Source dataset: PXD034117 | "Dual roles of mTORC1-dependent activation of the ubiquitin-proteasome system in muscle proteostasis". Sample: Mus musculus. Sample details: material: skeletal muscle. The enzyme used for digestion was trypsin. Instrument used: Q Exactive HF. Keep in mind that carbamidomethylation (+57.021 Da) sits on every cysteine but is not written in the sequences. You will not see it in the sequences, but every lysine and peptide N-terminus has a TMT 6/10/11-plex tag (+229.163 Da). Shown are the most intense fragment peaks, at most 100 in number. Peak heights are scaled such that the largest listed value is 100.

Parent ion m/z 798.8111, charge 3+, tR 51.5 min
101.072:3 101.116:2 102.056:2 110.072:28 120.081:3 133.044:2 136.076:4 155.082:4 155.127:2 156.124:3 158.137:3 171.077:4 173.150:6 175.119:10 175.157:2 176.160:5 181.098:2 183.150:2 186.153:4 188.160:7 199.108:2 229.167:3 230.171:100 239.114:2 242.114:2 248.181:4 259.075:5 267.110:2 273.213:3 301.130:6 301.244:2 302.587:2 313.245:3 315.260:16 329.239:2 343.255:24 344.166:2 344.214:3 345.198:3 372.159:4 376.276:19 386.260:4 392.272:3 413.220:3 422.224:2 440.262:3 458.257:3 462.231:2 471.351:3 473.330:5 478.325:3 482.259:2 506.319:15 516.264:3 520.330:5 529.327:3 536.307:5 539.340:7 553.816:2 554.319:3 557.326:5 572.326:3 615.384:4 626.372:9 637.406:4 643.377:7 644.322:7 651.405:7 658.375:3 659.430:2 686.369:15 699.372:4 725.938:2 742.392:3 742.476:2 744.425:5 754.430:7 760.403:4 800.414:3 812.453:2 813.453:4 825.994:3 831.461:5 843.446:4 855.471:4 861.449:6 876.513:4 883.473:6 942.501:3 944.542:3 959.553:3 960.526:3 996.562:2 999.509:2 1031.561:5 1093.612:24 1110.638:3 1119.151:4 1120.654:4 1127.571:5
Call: IYHTSIKPLEQSYK
Certainty: confident
Modified residues: only the fixed ones | Elemental formula: C103[13C]12H183N22[15N]3O29 | Error: +7.8 ppm | Matched intensity: 55% | Bonds covered: 13 of 13 | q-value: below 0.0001 | Measured neutral mass: 2393.411 Da | Residues the ladder does not order: none
Ion assignments: 101.072 -> Q immonium, 102.056 -> E immonium, 110.072 -> H immonium, 136.076 -> Y immonium, 230.171 -> whole tag, 315.260 -> a1, 343.255 -> b1, 376.276 -> y1, 478.325 -> a2, 506.319 -> b2, 539.340 -> y2, 615.384 -> a3, 626.372 -> y3, 643.377 -> b3, 651.405 -> b7^2, 659.430 -> internal TSIK, 725.938 -> y8^2, 744.425 -> b4, 754.430 -> y4, 813.453 -> b5-H2O, 825.994 -> y10^2, 831.461 -> b5, 876.513 -> y11^2, 883.473 -> y5, 944.542 -> b6, 996.562 -> y6, 1093.612 -> y7